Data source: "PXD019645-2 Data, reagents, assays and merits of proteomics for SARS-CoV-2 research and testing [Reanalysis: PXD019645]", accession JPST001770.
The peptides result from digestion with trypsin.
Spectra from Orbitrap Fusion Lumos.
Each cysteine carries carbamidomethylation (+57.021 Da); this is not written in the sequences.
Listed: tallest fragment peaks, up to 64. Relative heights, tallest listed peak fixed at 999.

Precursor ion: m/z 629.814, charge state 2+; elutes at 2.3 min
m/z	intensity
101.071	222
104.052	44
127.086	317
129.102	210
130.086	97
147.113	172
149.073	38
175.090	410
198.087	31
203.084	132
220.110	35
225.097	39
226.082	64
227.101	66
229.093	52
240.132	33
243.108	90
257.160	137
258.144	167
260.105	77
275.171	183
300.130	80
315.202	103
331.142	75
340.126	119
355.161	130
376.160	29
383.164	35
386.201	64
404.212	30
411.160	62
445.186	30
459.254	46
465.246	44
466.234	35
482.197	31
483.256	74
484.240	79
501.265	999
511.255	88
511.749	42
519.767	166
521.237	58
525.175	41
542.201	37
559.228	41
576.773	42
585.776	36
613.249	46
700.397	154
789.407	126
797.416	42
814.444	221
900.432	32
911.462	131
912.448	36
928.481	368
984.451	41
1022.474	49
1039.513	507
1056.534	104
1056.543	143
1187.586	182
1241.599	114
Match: AMQNNAKPEQK
How sure: 0.99
Modified residues: none | Molecular formula: C51H87N17O18S | Theoretical neutral mass: 1257.6136 Da | Backbone bonds with an ion: 9 of 10 | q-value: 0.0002
Peak labels: 101.07 [immonium Q], 104.05 [immonium M], 129.10 [y1-H2O+], 130.09 [y1-NH3+], 147.11 [y1+], 175.09 [a2+], 203.08 [b2+], 227.10 [int. PE], 229.09 [int. NN], 243.11 [int. QN], 257.16 [y2-H2O+], 258.14 [y2-NH3+], 260.11 [int. MQ], 275.17 [y2+], 300.13 [int. NNA], 331.14 [b3+], 355.16 [int. PEQ], 386.20 [y3-H2O+], 404.21 [y3+], 445.19 [b4+], 483.26 [y4-H2O+], 484.24 [y4-NH3+], 501.27 [y4+], 519.77 [y9-H2O++], 542.20 [b5-NH3+], 559.23 [b5+], 585.78 [y10-NH3++], 700.40 [y6+], 797.42 [y7-NH3+], 814.44 [y7+], 911.46 [y8-NH3+], 928.48 [y8+], 984.45 [b9+], 1039.51 [y9-NH3+], 1056.54 [y9+], 1187.59 [y10+]